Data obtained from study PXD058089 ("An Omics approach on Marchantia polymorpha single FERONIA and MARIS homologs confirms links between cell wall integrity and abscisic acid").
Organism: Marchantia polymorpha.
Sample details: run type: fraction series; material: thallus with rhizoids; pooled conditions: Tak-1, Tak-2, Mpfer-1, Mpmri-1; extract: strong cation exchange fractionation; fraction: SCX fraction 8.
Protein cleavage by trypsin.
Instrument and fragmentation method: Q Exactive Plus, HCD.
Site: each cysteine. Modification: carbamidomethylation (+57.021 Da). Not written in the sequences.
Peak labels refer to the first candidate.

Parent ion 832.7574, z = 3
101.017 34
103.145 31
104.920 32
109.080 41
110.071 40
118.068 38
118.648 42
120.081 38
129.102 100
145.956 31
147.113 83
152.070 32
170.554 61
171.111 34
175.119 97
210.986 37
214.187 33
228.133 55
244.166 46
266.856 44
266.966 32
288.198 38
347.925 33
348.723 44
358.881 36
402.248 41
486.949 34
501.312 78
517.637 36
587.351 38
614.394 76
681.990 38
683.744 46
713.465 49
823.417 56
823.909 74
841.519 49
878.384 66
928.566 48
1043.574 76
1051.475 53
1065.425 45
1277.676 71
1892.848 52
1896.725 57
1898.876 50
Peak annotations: Imm-H = 110.071 | Imm-F = 120.081 | y1 = 175.119 | b3 = 228.133 | y6-NH3 2+ = 348.723 | y3 = 402.248 | y4 = 501.312 | y5 = 614.394 | y6 = 713.465 | y7 = 841.519 | y8 = 928.566 | y9 = 1043.574 | b11 = 1051.475 | y11 = 1277.676
Proposed peptides: {"GAVASNAQHTNPASFDSQVIVVQR": "90%"}
PTMs: none
Formula: C106H170N34O36
Theoretical neutral mass: 2495.2517 Da
Matched intensity: 36%
Bond coverage: 11 of 23
Observed mass: 2495.250 Da
Stretches of unproven order: G1-V3, A4-N11, P12-A13, S14-F15, V22-Q23